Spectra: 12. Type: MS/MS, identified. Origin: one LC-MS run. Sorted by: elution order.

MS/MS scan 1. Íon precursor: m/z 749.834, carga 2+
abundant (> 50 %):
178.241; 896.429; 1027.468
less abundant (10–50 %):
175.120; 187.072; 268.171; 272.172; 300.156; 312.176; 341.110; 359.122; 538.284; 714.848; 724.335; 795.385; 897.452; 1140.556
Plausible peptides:
1. GDGEIMTAGEPEHR: very strong, 99%
Modifications: none | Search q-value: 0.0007 | Residues whose order the peaks leave open: G1-E4, G9-E10, P11-E12
Peak assignments:
ion	m/z
y1+	175.12
y2+	312.18
y4+	538.28
y6+	724.34
y7+	795.39
y8+	896.43
y9+	1027.47
y10+	1140.56
b4+	359.12
b4-H2O+	341.11
internal GE	187.07
internal GEI	300.16

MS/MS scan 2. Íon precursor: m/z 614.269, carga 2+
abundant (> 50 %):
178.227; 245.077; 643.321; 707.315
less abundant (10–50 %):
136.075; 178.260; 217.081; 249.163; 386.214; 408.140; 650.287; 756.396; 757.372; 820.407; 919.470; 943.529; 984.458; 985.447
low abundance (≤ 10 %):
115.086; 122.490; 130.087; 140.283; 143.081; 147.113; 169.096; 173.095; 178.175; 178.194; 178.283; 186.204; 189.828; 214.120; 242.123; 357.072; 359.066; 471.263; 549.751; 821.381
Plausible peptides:
1. DEYIGDAAM[Oxidation]AR: strong, 90%
Modifications: oxidation on M9 | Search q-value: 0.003 | Residues whose order the peaks leave open: D1-E2, D6-R11
Peak assignments:
ion	m/z
y6+	650.29
y7+	707.32
y8+	820.41
b2+	245.08
b3+	408.14
y7-CH4SO+	643.32
y8-CH4SO+	756.40
y9-CH4SO+	919.47
a2+	217.08
internal AA-CO	115.09
internal AA	143.08
Imm-Y	136.08

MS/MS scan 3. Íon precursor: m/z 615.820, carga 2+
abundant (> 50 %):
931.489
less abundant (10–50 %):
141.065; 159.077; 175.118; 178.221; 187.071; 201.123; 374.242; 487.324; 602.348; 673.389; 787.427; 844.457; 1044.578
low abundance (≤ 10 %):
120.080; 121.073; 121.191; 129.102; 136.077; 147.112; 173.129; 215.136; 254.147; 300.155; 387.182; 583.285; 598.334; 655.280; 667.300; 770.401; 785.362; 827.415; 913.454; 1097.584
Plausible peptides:
1. GEISGNADLNLK: very strong, 99%
Modifications: none | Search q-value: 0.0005 | Residues whose order the peaks leave open: G1-E2, N10-L11
Peak assignments:
ion	m/z
y1+	147.11
y3+	374.24
y4+	487.32
y5+	602.35
y6+	673.39
y7+	787.43
y8+	844.46
y9+	931.49
y10+	1044.58
b2+	187.07
b3+	300.16
b4+	387.18
y1-H2O+	129.10
y7-NH3+	770.40
y8-NH3+	827.42
a2+	159.08
internal IS-CO	173.13
internal IS	201.12

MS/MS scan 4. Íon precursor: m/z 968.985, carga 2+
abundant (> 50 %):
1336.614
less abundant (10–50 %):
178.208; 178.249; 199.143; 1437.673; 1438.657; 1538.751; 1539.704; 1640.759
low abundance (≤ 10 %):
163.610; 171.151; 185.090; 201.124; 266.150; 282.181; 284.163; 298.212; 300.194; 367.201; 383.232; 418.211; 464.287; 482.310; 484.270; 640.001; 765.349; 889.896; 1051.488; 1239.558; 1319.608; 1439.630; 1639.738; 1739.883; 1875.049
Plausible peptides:
1. VVVTTTPSTASQAFEGADR: strong, 90%
Modifications: none | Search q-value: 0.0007 | Residues whose order the peaks leave open: S8-T9, A10-Q12, A13-E15, G16-R19
Peak assignments:
ion	m/z
y4+	418.21
y7+	765.35
y10+	1051.49
y12+	1239.56
y13+	1336.61
y14+	1437.67
y16+	1639.74
b2+	199.14
b3+	298.21
y13-NH3+	1319.61
a2+	171.15
internal VT	201.12
internal VVT-H2O	282.18
internal VVT	300.19

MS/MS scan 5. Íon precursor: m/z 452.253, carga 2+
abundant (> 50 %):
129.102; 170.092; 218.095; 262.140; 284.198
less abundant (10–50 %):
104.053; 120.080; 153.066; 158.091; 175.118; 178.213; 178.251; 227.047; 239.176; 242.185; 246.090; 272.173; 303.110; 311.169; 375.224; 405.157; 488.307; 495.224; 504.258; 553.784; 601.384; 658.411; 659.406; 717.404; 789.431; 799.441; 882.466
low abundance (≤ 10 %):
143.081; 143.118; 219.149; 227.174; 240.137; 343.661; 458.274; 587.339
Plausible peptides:
1. NMGILIKD: very strong, 99%
Modifications: none | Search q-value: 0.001 | Residues whose order the peaks leave open: N1-M2, K7-D8
Peak assignments:
ion	m/z
y2+	262.14
y3+	375.22
y4+	488.31
y5+	601.38
y6+	658.41
b2+	246.09
b3+	303.11
a2+	218.10
internal GIL	284.20
Imm-M	104.05

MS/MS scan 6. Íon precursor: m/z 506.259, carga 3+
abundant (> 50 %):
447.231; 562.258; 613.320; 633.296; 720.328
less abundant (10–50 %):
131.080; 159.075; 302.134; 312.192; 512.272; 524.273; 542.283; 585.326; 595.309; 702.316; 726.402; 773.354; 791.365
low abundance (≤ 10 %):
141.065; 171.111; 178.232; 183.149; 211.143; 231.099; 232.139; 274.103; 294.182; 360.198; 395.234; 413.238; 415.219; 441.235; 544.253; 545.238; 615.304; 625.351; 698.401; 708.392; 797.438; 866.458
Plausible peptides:
1. TPITEAIASADSQGR: very strong, 98%
Modifications: none | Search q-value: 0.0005 | Residues whose order the peaks leave open: T1-I3, G14-R15
Peak assignments:
ion	m/z
y2+	232.14
y3+	360.20
y4+	447.23
y5+	562.26
y6+	633.30
y7+	720.33
y8+	791.37
b3+	312.19
b4+	413.24
b5+	542.28
b6+	613.32
b7+	726.40
b8+	797.44
y5-H2O+	544.25
y7-H2O+	702.32
y8-H2O+	773.35
b3-H2O+	294.18
b5-H2O+	524.27
b6-H2O+	595.31
b7-H2O+	708.39
b9-H2O+	866.46
a2+	171.11
a6+	585.33
internal AS-CO	131.08
internal AS-H2O	141.07
internal AS	159.08
internal PI-CO	183.15
internal PI	211.14
internal TE	231.10
internal SAD	274.10
internal TEA	302.13
internal ITEA	415.22
internal PITE	441.24
internal PITEA	512.27

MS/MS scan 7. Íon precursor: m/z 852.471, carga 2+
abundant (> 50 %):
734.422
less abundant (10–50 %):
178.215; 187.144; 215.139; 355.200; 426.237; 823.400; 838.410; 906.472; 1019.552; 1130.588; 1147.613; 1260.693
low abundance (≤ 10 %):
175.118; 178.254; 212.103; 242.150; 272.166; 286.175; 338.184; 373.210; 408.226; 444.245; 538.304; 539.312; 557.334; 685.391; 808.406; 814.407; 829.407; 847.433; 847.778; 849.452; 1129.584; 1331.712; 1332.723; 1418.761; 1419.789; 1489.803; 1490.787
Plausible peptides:
1. TLASAIQIGDPVSIYR: very strong, 99%
Modifications: none | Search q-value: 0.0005 | Residues whose order the peaks leave open: T1-L2, P11-V12, S13-I14
Peak assignments:
ion	m/z
y1+	175.12
y2+	338.18
y4+	538.30
y6+	734.42
y7+	849.45
y8+	906.47
y9+	1019.55
y10+	1147.61
y11+	1260.69
y12+	1331.71
y13+	1418.76
y14+	1489.80
b2+	215.14
b3+	286.18
b4+	373.21
b5+	444.25
b6+	557.33
b7+	685.39
y10-H2O+	1129.58
y10-NH3+	1130.59
b4-H2O+	355.20
b5-H2O+	426.24
b6-H2O+	539.31
a2+	187.14
internal IQ	242.15
y12+ M+1	1332.72

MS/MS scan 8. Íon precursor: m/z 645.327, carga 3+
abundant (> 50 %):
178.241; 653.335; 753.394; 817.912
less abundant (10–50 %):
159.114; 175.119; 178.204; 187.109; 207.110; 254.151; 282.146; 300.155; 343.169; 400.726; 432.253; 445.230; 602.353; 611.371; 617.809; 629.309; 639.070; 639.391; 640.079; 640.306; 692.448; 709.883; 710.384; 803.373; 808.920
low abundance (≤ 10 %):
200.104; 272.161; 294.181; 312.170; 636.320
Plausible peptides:
1. [Acetyl]-ASVESLAATFDRPDGTVR: strong, 90%
Modifications: acetylation on the N-terminus | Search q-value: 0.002 | Residues whose order the peaks leave open: A1-V3, A8-D11, R12-D14, G15-V17
Peak assignments:
ion	m/z
y1+	175.12
y4+	432.25
y7++	400.73
y11++	617.81
y12++	653.34
y13++	709.88
y14++	753.39
y15++	817.91
b3+	300.16
b6+	629.31
y15-H2O++	808.92
b3-H2O+	282.15
a3+	272.16
internal SV-CO	159.11
internal SV	187.11
y13++ M+1	710.38

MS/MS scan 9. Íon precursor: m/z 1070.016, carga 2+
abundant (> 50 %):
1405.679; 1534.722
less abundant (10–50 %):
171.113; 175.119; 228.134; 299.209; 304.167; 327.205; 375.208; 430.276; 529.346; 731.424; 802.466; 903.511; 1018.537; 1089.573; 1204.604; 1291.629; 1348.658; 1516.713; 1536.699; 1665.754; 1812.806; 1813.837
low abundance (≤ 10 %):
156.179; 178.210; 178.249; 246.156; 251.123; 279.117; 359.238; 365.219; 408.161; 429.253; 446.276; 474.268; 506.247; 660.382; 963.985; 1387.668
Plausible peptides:
1. AVGVFMEGGSDADTAAMVALAR: very strong, 99%
Modifications: none | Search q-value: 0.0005 | Residues whose order the peaks leave open: A1-V2
Peak assignments:
ion	m/z
y1+	175.12
y2+	246.16
y3+	359.24
y4+	430.28
y5+	529.35
y6+	660.38
y7+	731.42
y8+	802.47
y9+	903.51
y10+	1018.54
y11+	1089.57
y12+	1204.60
y13+	1291.63
y14+	1348.66
y15+	1405.68
y16+	1534.72
y17+	1665.75
y18+	1812.81
b2+	171.11
b3+	228.13
b4+	327.21
b5+	474.27
y15-H2O+	1387.67
y16-H2O+	1516.71
a4+	299.21
a5+	446.28
internal FM-CO	251.12
internal FM	279.12
internal GVF	304.17
internal FME	408.16

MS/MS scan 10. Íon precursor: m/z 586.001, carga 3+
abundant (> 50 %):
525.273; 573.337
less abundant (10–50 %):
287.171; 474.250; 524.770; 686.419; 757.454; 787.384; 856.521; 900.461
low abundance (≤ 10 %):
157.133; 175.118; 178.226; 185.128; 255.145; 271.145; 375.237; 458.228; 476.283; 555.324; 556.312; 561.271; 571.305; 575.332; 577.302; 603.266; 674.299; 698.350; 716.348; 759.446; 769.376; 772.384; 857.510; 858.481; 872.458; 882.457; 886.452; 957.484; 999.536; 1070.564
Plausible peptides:
1. LASGELTDIVAIPTSIR: very strong, 99%
Modifications: none | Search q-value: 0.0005 | Residues whose order the peaks leave open: L1-A2, S3-E5, T7-D8, S15-I16
Peak assignments:
ion	m/z
y1+	175.12
y3+	375.24
y4+	476.28
y5+	573.34
y5++	287.17
y6+	686.42
y7+	757.45
y8+	856.52
b2+	185.13
b5+	458.23
b6+	571.31
b8+	787.38
b9+	900.46
b10+	999.54
b11+	1070.56
y5-H2O+	555.32
y5-NH3+	556.31
b8-H2O+	769.38
b9-H2O+	882.46
a2+	157.13

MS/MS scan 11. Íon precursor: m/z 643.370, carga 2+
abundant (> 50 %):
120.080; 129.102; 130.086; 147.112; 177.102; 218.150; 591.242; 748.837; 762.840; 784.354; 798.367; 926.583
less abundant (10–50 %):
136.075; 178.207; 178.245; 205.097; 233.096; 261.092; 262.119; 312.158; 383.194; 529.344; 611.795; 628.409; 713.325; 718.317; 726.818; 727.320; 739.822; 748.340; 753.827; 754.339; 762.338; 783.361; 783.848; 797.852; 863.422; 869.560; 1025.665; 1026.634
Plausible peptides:
1. EMVGAGLVAILGR: strong, 90%
Modifications: none | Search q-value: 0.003 | Residues whose order the peaks leave open: E1-M2, A5-L7, A9-R13
Peak assignments:
ion	m/z
y5+	529.34
y6+	628.41
y9+	869.56
y10+	926.58
y11+	1025.67
b2+	261.09
a2+	233.10

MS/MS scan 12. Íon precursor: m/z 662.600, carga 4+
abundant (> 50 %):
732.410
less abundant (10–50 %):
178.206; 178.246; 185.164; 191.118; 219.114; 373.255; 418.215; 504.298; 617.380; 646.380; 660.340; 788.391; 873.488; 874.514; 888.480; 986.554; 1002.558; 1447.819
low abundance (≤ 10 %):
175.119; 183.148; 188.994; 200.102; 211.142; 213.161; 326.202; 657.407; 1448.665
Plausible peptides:
1. AFAQLEGASSLKDEVVNGVDLMVVR: strong, 90%
Modifications: none | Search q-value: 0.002 | Residues whose order the peaks leave open: A1-F2, A3-Q4, L5-E6, G7-A8, S9-V16, G18-V19
Peak assignments:
ion	m/z
y1+	175.12
y3+	373.26
y4+	504.30
y5+	617.38
y6+	732.41
y8+	888.48
y9+	1002.56
b2+	219.11
b4+	418.22
b6+	660.34
b8+	788.39
a2+	191.12
internal AQ	200.10

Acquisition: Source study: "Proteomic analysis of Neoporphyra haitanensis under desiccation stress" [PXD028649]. Organism of origin: Pyropia haitanensis. Conditions of this sample: material: thalli; treatment: desiccation to 5% relative water content. The peptides result from digestion with trypsin. Data were collected with HCD fragmentation on Orbitrap Fusion Lumos.